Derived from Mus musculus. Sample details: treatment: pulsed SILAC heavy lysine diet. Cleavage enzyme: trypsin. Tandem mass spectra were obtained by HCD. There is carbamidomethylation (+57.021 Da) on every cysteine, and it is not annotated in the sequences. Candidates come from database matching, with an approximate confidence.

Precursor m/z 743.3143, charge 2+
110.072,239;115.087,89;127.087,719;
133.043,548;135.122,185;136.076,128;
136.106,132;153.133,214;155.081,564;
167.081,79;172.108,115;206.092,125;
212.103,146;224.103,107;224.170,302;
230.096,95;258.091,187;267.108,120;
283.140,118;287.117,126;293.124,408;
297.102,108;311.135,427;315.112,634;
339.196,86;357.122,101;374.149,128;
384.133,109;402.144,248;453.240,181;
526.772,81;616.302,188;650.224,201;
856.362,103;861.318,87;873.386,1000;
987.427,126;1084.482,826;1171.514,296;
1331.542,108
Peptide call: GPCSPNPCYNDAK[+6.0201] [99%]
Modifications: a heavy SILAC label on K13
Formula: C54[13C]6H90N18O22S2
Precursor mass error: +1.4 ppm
Intensity explained: 79%
Cleavages seen: 10 of 12
Measured neutral mass: 1484.614 Da
What each peak is: 873.39 y7, 1084.48 y9, 127.09 a2, 315.11 b3, 155.08 b2, 133.04 C(cam) immonium, 224.17 y2, 1171.51 y10, 402.14 b4, 153.13 y1, 650.22 internal PCYND, 616.30 y5, 258.09 internal PC, 135.12 y1-H2O, 453.24 y4, 212.10 internal PN, 136.11 y1-NH3, 136.08 Y immonium, 374.15 a4, 287.12 a3, 987.43 y8, 384.13 b4-H2O, 1331.54 y11, 297.10 b3-H2O, 856.36 y7-NH3, 230.10 internal PC-CO, 339.20 y3